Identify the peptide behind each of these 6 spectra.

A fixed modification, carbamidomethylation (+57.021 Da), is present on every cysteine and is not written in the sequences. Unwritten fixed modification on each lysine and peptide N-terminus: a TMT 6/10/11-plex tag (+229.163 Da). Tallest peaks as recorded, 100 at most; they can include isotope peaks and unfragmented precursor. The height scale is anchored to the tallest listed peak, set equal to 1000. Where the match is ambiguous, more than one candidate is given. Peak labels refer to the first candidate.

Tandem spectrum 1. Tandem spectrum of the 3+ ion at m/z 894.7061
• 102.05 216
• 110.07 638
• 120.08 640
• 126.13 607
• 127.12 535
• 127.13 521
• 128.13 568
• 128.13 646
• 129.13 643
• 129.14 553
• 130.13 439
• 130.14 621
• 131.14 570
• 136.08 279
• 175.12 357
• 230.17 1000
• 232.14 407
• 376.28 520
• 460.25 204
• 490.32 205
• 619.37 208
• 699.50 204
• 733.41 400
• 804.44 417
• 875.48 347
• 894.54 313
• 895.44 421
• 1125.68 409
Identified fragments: 102.05 [immonium E] | 120.08 [immonium F] | 126.13 [tag reporter] | 127.12 [tag reporter] | 127.13 [tag reporter] | 128.13 [tag reporter] | 128.13 [tag reporter] | 129.13 [tag reporter] | 129.14 [tag reporter] | 130.13 [tag reporter] | 130.14 [tag reporter] | 131.14 [tag reporter] | 175.12 [y1] | 230.17 [intact tag] | 232.14 [y2] | 460.25 [y4] | 490.32 [b2] | 619.37 [b3] | 733.41 [b4] | 804.44 [b5] | 875.48 [b6]
Top hit: FLENAAADFS[+79.9663]DEDEDEDIDGR
Probability correct: 90%
Other candidates: none found
Theoretical neutral mass: 2681.0857 Da | Mass error: +4.0 ppm | Matched intensity: 78% | Cleavages seen: 8 of 20 | Observed mass: 2681.096 Da

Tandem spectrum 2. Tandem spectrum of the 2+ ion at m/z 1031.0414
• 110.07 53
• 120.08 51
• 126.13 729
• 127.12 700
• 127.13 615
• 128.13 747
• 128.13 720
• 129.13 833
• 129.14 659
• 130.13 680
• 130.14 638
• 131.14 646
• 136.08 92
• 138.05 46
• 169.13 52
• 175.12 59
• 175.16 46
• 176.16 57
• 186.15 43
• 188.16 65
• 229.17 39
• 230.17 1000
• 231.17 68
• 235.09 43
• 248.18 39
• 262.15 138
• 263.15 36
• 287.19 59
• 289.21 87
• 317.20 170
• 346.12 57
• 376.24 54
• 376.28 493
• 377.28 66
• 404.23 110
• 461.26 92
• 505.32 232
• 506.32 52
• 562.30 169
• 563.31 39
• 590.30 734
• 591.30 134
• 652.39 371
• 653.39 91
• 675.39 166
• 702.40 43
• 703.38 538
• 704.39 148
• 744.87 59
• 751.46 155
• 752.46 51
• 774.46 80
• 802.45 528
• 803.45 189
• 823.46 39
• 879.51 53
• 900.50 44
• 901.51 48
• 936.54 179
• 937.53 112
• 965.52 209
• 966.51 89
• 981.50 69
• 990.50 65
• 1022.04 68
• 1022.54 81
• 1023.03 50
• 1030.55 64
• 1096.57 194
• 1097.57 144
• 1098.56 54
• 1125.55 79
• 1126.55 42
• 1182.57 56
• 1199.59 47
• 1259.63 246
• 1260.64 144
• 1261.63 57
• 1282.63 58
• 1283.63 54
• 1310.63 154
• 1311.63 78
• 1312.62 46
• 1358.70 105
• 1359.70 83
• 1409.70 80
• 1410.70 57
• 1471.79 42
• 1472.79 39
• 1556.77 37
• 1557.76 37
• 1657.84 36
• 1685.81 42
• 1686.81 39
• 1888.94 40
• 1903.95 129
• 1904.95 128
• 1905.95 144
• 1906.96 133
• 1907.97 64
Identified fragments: 120.08 [immonium F] | 126.13 [tag reporter] | 127.12 [tag reporter] | 127.13 [tag reporter] | 128.13 [tag reporter] | 128.13 [tag reporter] | 129.13 [tag reporter] | 129.14 [tag reporter] | 130.13 [tag reporter] | 130.14 [tag reporter] | 131.14 [tag reporter] | 136.08 [immonium Y] | 230.17 [intact tag] | 231.17 [intact tag isotope] | 289.21 [a1] | 317.20 [b1] | 346.12 [CGQ internal] | 376.24 [a2] | 376.28 [y1] | 377.28 [y1 isotope] | 404.23 [b2] | 461.26 [b3] | 505.32 [y2] | 506.32 [y2 isotope] | 562.30 [a4] | 563.31 [a4 isotope] | 590.30 [b4] | 591.30 [b4 isotope] | 652.39 [y3] | 653.39 [y3 isotope] | 675.39 [a5] | 703.38 [b5] | 704.39 [b5 isotope] | 751.46 [y4] | 752.46 [y4 isotope] | 774.46 [a6] | 802.45 [b6] | 803.45 [b6 isotope] | 879.51 [y5] | 936.54 [y6] | 937.53 [y6 isotope] | 965.52 [b7] | 966.51 [b7 isotope] | 1022.04 [precursor-H2O 2+] | 1022.54 [precursor-H2O 2+ isotope] | 1023.03 [precursor-H2O 2+ 2nd isotope] | 1096.57 [y7] | 1097.57 [y7 isotope] | 1098.56 [y7 2nd isotope] | 1125.55 [b8] | 1126.55 [b8 isotope] | 1182.57 [b9] | 1259.63 [y8] | 1260.64 [y8 isotope] | 1261.63 [y8 2nd isotope] | 1282.63 [a10] | 1283.63 [a10 isotope] | 1310.63 [b10] | 1311.63 [b10 isotope] | 1312.62 [b10 2nd isotope] | 1358.70 [y9] | 1359.70 [y9 isotope] | 1409.70 [b11] | 1410.70 [b11 isotope] | 1471.79 [y10] | 1472.79 [y10 isotope] | 1556.77 [b12] | 1557.76 [b12 isotope] | 1657.84 [y12] | 1685.81 [b13] | 1686.81 [b13 isotope]
Top hit: SSGEIVYCGQVFEK
Probability correct: 99%
Other candidates: none found
Theoretical neutral mass: 2060.0654 Da | Mass error: +1.4 ppm | Matched intensity: 89% | Cleavages seen: 13 of 13 | Observed mass: 2060.068 Da

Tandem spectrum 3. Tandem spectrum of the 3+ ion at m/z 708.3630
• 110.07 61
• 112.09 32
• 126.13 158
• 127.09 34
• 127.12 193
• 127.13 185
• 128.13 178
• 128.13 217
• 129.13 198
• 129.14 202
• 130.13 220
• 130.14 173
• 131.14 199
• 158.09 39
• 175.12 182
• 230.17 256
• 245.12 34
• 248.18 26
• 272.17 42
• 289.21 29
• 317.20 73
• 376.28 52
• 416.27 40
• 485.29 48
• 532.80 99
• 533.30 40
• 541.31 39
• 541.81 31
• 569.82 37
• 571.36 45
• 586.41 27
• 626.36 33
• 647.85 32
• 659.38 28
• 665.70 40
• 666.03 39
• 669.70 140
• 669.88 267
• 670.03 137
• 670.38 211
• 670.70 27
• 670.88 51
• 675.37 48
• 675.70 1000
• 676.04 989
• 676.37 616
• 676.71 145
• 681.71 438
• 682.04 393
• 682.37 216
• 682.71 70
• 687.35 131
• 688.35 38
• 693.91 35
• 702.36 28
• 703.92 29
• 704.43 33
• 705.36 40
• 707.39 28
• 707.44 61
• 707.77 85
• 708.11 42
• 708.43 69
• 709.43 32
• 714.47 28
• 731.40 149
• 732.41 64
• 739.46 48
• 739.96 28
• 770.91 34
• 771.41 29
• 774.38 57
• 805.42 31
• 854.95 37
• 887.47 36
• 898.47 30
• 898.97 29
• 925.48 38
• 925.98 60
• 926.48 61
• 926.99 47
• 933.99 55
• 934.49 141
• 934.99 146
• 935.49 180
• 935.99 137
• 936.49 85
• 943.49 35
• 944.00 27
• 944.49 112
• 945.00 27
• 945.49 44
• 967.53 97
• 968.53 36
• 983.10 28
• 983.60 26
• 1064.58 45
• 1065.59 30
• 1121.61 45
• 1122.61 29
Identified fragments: 112.09 [immonium R-NH3] | 126.13 [tag reporter] | 127.12 [tag reporter] | 127.13 [tag reporter] | 128.13 [tag reporter] | 128.13 [tag reporter] | 129.13 [tag reporter] | 129.14 [tag reporter] | 130.13 [tag reporter] | 130.14 [tag reporter] | 131.14 [tag reporter] | 158.09 [y1-NH3] | 175.12 [y1] | 230.17 [intact tag] | 245.12 [y2-NH3] | 289.21 [a1] | 317.20 [b1] | 416.27 [b2] | 485.29 [b3-H3PO4] | 532.80 [y10-NH3 2+] | 533.30 [y10-NH3 2+ isotope] | 541.31 [y10 2+] | 541.81 [y10 2+ isotope] | 569.82 [y11 2+] | 626.36 [y12 2+] | 647.85 [b11-H3PO4 2+] | 669.88 [y13 2+] | 670.38 [y13 2+ isotope] | 670.88 [y13 2+ 2nd isotope] | 675.70 [precursor-H3PO4 3+] | 676.04 [precursor-H3PO4 3+ isotope] | 676.37 [precursor-H3PO4 3+ 2nd isotope] | 676.71 [precursor-H3PO4 3+ 3rd isotope] | 687.35 [b5-H3PO4] | 688.35 [b5-H3PO4 isotope] | 702.36 [precursor-H2O 3+] | 731.40 [y7] | 732.41 [y7 isotope] | 770.91 [y15 2+] | 771.41 [y15 2+ isotope] | 774.38 [b6-H3PO4] | 805.42 [y16-H3PO4 2+] | 854.95 [y17-H3PO4 2+] | 887.47 [b7-H3PO4] | 944.49 [b8-H3PO4] | 945.49 [b8-H3PO4 isotope] | 967.53 [y9-NH3] | 968.53 [y9-NH3 isotope] | 1064.58 [y10-NH3] | 1065.59 [y10-NH3 isotope] | 1121.61 [y11-NH3] | 1122.61 [y11-NH3 isotope]
Top hit: SVS[+79.9663]SDSLGPPRPALTSSR
Probability correct: 95%
Other candidates: none found
Theoretical neutral mass: 2122.0623 Da | Mass error: +2.3 ppm | Matched intensity: 67% | Cleavages seen: 9 of 17 | Source protein: Calmodulin regulated spectrin-associated protein family, member 3 (Camsap3, A0A8I6AHT4) | Observed mass: 2122.067 Da

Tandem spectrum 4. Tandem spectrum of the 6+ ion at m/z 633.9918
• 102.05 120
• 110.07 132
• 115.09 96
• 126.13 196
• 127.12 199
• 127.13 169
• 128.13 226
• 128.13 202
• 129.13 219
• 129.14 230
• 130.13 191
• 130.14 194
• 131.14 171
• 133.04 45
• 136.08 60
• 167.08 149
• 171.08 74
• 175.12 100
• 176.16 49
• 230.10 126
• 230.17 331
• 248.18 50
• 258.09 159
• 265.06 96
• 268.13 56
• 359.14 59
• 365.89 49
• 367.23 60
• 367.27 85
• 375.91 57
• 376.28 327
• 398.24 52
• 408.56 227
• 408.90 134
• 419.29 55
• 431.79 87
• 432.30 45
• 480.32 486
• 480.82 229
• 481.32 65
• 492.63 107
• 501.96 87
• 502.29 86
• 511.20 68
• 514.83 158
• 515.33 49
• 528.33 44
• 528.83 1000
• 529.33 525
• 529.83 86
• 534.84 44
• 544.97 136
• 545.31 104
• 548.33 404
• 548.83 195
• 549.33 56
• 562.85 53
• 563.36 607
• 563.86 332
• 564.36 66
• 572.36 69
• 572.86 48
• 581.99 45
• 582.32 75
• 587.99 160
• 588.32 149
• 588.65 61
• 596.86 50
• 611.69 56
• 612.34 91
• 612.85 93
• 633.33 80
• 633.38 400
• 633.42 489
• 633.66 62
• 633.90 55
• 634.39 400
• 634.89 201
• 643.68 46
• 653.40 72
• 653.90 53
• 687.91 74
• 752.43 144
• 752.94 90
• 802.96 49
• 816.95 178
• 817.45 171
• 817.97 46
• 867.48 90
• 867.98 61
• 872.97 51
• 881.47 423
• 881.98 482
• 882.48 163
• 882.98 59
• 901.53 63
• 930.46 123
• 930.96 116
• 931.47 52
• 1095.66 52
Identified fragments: 102.05 [immonium E] | 110.07 [immonium H] | 126.13 [tag reporter] | 127.12 [tag reporter] | 127.13 [tag reporter] | 128.13 [tag reporter] | 128.13 [tag reporter] | 129.13 [tag reporter] | 129.14 [tag reporter] | 130.13 [tag reporter] | 130.14 [tag reporter] | 131.14 [tag reporter] | 133.04 [immonium C(cam)] | 230.10 [PC-CO internal] | 230.17 [intact tag] | 258.09 [PC internal] | 265.06 [PS[+79.9663] internal] | 359.14 [PCT internal] | 365.89 [b5 3+] | 367.23 [b1] | 367.27 [y2 2+] | 376.28 [y1] | 398.24 [b6 3+] | 408.56 [y6 3+] | 408.90 [y6 3+ isotope] | 419.29 [b3 2+] | 431.79 [y3 2+] | 432.30 [y3 2+ isotope] | 480.32 [b2] | 481.32 [b2 isotope] | 514.83 [y5-H3PO4 2+] | 515.33 [y5-H3PO4 2+ isotope] | 548.33 [b5 2+] | 548.83 [b5 2+ isotope] | 549.33 [b5 2+ 2nd isotope] | 563.36 [y6-H3PO4 2+] | 563.86 [y6-H3PO4 2+ isotope] | 564.36 [y6-H3PO4 2+ 2nd isotope] | 596.86 [b6 2+] | 612.34 [y6 2+] | 612.85 [y6 2+ isotope] | 653.40 [b7 2+] | 653.90 [b7 2+ isotope] | 687.91 [b8-H3PO4 2+] | 752.43 [b9-H3PO4 2+] | 752.94 [b9-H3PO4 2+ isotope] | 816.95 [b10-H3PO4 2+] | 817.45 [b10-H3PO4 2+ isotope] | 881.47 [b11-H3PO4 2+] | 881.98 [b11-H3PO4 2+ isotope] | 882.48 [b11-H3PO4 2+ 2nd isotope] | 882.98 [b11-H3PO4 2+ 3rd isotope] | 930.46 [b11 2+] | 930.96 [b11 2+ isotope] | 931.47 [b11 2+ 2nd isotope] | 1095.66 [b5]
Top hit: HIKEEPLS[+79.9663]EEEPCTSTAVPS[+79.9663]PEKK
Probability correct: 98%
Other candidates: none found
Theoretical neutral mass: 3797.9011 Da | Mass error: +1.6 ppm | Matched intensity: 60% | Cleavages seen: 11 of 23 | Source protein: Nucleolar protein 58 (Nop58, Q9QZ86) | Observed mass: 3797.907 Da

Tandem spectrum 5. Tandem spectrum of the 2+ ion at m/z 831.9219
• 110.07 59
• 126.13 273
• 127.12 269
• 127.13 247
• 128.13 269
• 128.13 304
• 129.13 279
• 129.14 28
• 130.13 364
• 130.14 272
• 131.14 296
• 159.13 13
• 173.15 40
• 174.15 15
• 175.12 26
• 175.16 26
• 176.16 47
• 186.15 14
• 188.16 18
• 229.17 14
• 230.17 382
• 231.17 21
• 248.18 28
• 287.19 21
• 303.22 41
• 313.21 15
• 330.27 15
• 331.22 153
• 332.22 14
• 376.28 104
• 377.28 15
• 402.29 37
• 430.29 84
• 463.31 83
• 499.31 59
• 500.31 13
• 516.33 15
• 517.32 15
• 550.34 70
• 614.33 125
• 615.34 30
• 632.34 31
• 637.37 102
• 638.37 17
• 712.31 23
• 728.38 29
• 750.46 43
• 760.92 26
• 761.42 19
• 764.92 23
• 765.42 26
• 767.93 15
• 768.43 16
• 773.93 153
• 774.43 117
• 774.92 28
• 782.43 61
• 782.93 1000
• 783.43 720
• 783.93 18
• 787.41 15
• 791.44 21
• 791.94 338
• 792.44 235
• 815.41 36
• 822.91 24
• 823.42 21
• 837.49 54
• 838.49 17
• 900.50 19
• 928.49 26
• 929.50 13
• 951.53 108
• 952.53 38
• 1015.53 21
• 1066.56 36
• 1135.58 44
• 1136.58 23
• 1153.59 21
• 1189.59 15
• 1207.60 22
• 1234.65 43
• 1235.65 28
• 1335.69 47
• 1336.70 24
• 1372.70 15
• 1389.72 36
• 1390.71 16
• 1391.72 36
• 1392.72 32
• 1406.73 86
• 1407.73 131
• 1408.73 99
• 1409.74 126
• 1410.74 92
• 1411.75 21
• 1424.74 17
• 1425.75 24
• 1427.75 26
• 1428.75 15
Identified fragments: 126.13 [tag reporter] | 127.12 [tag reporter] | 127.13 [tag reporter] | 128.13 [tag reporter] | 128.13 [tag reporter] | 129.13 [tag reporter] | 129.14 [tag reporter] | 130.13 [tag reporter] | 130.14 [tag reporter] | 131.14 [tag reporter] | 230.17 [intact tag] | 231.17 [intact tag isotope] | 303.22 [a1] | 331.22 [b1] | 332.22 [b1 isotope] | 376.28 [y1] | 377.28 [y1 isotope] | 402.29 [a2] | 430.29 [b2] | 463.31 [y2] | 499.31 [b3-H3PO4] | 500.31 [b3-H3PO4 isotope] | 550.34 [y3] | 614.33 [b4-H3PO4] | 615.34 [b4-H3PO4 isotope] | 637.37 [y4] | 638.37 [y4 isotope] | 712.31 [b4] | 728.38 [b5-H3PO4] | 750.46 [y5] | 782.93 [precursor-H3PO4 2+] | 783.43 [precursor-H3PO4 2+ isotope] | 783.93 [precursor-H3PO4 2+ 2nd isotope] | 815.41 [b6-H3PO4] | 822.91 [precursor-H2O 2+] | 823.42 [precursor-H2O 2+ isotope] | 837.49 [y6] | 838.49 [y6 isotope] | 928.49 [b7-H3PO4] | 929.50 [b7-H3PO4 isotope] | 951.53 [y7] | 952.53 [y7 isotope] | 1015.53 [b8-H3PO4] | 1066.56 [y8] | 1135.58 [y9-H3PO4] | 1136.58 [y9-H3PO4 isotope] | 1189.59 [b10-H3PO4] | 1234.65 [y10-H3PO4] | 1235.65 [y10-H3PO4 isotope]
Top hit: TVS[+79.9663]DNSLSSSK
Probability correct: 99%
Other candidates: none found
Theoretical neutral mass: 1661.8279 Da | Mass error: +0.8 ppm | Matched intensity: 72% | Cleavages seen: 10 of 10 | Source protein: Formin-binding protein 1 (Fnbp1, Q8R511) | Observed mass: 1661.829 Da

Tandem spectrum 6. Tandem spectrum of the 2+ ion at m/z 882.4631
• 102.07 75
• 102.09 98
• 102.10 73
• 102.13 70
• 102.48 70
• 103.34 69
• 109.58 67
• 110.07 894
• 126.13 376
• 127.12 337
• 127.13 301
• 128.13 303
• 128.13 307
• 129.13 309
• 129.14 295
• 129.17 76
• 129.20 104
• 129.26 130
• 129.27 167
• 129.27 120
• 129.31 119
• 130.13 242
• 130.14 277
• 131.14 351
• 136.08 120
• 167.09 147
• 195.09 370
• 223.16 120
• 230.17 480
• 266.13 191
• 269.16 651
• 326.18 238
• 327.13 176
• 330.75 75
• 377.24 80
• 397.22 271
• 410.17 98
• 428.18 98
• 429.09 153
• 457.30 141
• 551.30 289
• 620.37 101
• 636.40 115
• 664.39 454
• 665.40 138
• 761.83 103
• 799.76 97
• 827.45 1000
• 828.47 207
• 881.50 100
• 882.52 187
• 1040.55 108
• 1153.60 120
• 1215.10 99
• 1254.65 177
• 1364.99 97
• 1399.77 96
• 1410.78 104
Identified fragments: 110.07 [immonium H] | 126.13 [tag reporter] | 127.12 [tag reporter] | 127.13 [tag reporter] | 128.13 [tag reporter] | 128.13 [tag reporter] | 129.13 [tag reporter] | 129.14 [tag reporter] | 130.13 [tag reporter] | 130.14 [tag reporter] | 131.14 [tag reporter] | 136.08 [immonium Y] | 167.09 [GH-CO internal] | 195.09 [GH internal] | 230.17 [intact tag] | 266.13 [AGH internal] | 269.16 [y2] | 326.18 [y3] | 327.13 [PDN internal] | 377.24 [b1] | 397.22 [y4] | 428.18 [PDNT internal] | 551.30 [b3] | 664.39 [b4] | 827.45 [b5]
Top hit: FSSLYPDNTLAGHI
Probability correct: 99%
Other candidates: none found
Theoretical neutral mass: 1762.9093 Da | Mass error: +1.3 ppm | Matched intensity: 70% | Cleavages seen: 7 of 13 | Source protein: Lanosterol synthase (Lss, P48450) | Observed mass: 1762.912 Da

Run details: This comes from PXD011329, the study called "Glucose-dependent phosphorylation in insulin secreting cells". Organism: Rattus norvegicus. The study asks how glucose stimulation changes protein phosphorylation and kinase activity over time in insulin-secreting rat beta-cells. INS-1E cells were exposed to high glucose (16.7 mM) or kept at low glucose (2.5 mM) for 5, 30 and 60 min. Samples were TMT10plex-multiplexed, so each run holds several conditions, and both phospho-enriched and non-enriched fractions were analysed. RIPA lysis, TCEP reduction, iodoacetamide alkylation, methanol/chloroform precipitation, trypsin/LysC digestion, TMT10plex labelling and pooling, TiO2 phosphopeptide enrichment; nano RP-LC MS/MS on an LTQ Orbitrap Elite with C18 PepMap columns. Enzyme used for proteolysis: trypsin. MS instrument: LTQ Orbitrap Elite.